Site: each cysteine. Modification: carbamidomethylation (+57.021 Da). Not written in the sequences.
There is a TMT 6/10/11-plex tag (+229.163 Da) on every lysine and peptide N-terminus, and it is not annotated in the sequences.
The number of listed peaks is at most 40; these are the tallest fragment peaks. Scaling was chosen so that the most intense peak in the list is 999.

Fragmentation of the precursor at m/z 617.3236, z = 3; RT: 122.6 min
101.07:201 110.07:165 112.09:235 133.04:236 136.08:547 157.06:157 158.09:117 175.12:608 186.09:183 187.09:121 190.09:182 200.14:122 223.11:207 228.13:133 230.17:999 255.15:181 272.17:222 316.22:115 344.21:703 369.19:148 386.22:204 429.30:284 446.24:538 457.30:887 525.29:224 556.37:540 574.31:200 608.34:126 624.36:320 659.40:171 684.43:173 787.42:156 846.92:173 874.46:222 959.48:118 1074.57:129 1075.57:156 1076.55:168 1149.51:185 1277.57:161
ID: NIVQCDSYVRNPR
Estimated confidence: 0.99
Competing matches: none
Modified residues: only the fixed ones
Molecular formula: C75[13C]4H129N24[15N]O24S
Monoisotopic mass: 1848.9468 Da
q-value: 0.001
Protein: NFX1-type zinc finger-containing protein 1 (Znfx1, Q8R151)
Organism: Mus musculus
Observed mass: 1848.949 Da
Marked peaks: 230.17: intact tag; 457.30: b2; 344.21: b1; 175.12: y1; 136.08: imm(Y); 556.37: b3; 446.24: y7++; 624.36: y5-NH3; 429.30: a2; 133.04: imm(C(cam)); 112.09: imm(R-NH3); 525.29: y4-NH3; 874.46: y7-NH3; 272.17: y2; 386.22: y3; 101.07: imm(Q); 1149.51: y9-NH3; 255.15: y2-NH3; 684.43: b4; 1277.57: y10-NH3; 787.42: y6-NH3; 369.19: y3-NH3; 228.13: internal-VQ; 200.14: internal-VQ-CO; 959.48: b6; 158.09: y1-NH3; 316.22: a1

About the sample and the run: Sample origin: Mus musculus. The study asks how a stem-loop in the 5' UTR of mouse Hoxa9 mRNA recruits ribosomes through rRNA expansion segment ES9S. RNA-protein complexes were pulled down with 4xS1m-aptamer fusion RNAs (Hoxa9 elements P3 and P4 in C3H/10T1/2 cell lysate; Hoxa9 IRES180 and an unrelated viral IRES in E11.5 embryo lysate) against an aptamer-only control, and quantified by TMT 6plex. Experimental condition: strain: C3H/10T1/2; material: cell lysate; extract: 4xS1m aptamer RNA pulldown, RNase A eluate. The sample was digested using trypsin. These are HCD spectra acquired on LTQ Orbitrap Elite.